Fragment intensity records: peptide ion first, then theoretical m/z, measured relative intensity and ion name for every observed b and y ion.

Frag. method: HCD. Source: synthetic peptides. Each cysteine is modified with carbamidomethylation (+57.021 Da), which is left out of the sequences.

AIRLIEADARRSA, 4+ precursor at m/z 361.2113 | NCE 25
(171.118 : 2) = b3++
(185.128 : 2) = b2
(227.660 : 2) = b4++
(245.148 : 13) = y4++
(280.667 : 100) = y5++
(333.188 : 1) = y3
(338.180 : 7) = y6++
(341.230 : 15) = b3
(373.699 : 24) = y7++
(419.906 : 52) = y11+++
(438.220 : 88) = y8++
(451.597 : 5) = b12+++
(454.314 : 21) = b4
(457.600 : 65) = y12+++
(494.762 : 10) = y9++
(551.304 : 3) = y10++
(567.398 : 6) = b5
(696.440 : 2) = b6

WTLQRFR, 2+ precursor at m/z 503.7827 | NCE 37
(175.119 : 100) = y1
(288.134 : 39) = b2
(303.677 : 9) = y4++
(322.187 : 45) = y2
(343.193 : 4) = b5++
(360.219 : 35) = y5++
(401.218 : 9) = b3
(410.743 : 59) = y6++
(478.288 : 4) = y3
(529.277 : 7) = b4
(606.347 : 20) = y4
(685.378 : 38) = b5
(719.431 : 36) = y5
(820.479 : 39) = y6
(832.446 : 12) = b6

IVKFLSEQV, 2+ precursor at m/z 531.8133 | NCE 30
(118.086 : 37) = y1
(213.160 : 55) = b2
(246.145 : 39) = y2
(341.255 : 9) = b3
(409.245 : 7) = b7++
(462.219 : 10) = y4
(473.274 : 7) = b8++
(488.323 : 20) = b4
(601.407 : 27) = b5
(688.439 : 8) = b6
(722.372 : 7) = y6
(817.482 : 28) = b7
(850.467 : 100) = y7
(945.540 : 24) = b8
(949.535 : 25) = y8

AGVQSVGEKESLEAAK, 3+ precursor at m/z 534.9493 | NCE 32
(129.066 : 16) = b2
(147.113 : 34) = y1
(218.150 : 21) = y2
(228.134 : 37) = b3
(289.187 : 21) = y3
(356.193 : 5) = b4
(418.230 : 10) = y4
(438.245 : 8) = y8++
(443.225 : 2) = b5
(531.277 : 39) = y10++
(580.812 : 26) = y11++
(618.346 : 14) = y6
(624.328 : 100) = y12++
(657.830 : 2) = b13++
(688.357 : 81) = y13++
(728.868 : 2) = b15++
(737.891 : 19) = y14++
(747.388 : 16) = y7
(766.402 : 42) = y15++
(875.483 : 11) = y8
(1004.526 : 3) = y9
(1061.547 : 22) = y10
(1160.616 : 4) = y11
(1247.648 : 6) = y12

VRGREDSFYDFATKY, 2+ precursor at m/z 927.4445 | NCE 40
(182.081 : 1) = y1
(256.177 : 4) = b2
(310.176 : 17) = y2
(313.198 : 2) = b3
(400.704 : 4) = b7++
(411.224 : 4) = y3
(469.299 : 7) = b4
(474.238 : 5) = b8++
(482.261 : 2) = y4
(555.770 : 7) = b9++
(598.342 : 3) = b5
(613.283 : 100) = b10++
(629.329 : 2) = y5
(686.818 : 8) = b11++
(713.369 : 6) = b6
(722.336 : 6) = b12++
(772.860 : 1) = b13++
(836.908 : 6) = b14++
(1110.533 : 3) = b9
(1225.560 : 3) = b10

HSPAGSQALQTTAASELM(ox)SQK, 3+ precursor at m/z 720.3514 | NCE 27
(147.113 : 10) = y1
(225.098 : 27) = b2
(333.154 : 15) = b7++
(362.203 : 22) = y3
(368.672 : 68) = b8++
(393.188 : 4) = b4
(425.214 : 40) = b9++
(489.244 : 23) = b10++
(509.239 : 20) = y4
(539.767 : 30) = b11++
(590.291 : 3) = b12++
(591.787 : 4) = y11++
(622.323 : 24) = y5
(625.810 : 6) = b13++
(661.328 : 3) = b14++
(665.300 : 19) = b7
(736.337 : 78) = b8
(751.365 : 24) = y6
(838.398 : 71) = y7
(849.421 : 52) = b9
(899.425 : 11) = b18++
(909.435 : 100) = y8
(977.480 : 33) = b10
(980.472 : 66) = y9
(1078.528 : 5) = b11
(1081.519 : 41) = y10
(1179.575 : 6) = b12
(1182.567 : 36) = y11
(1310.626 : 19) = y12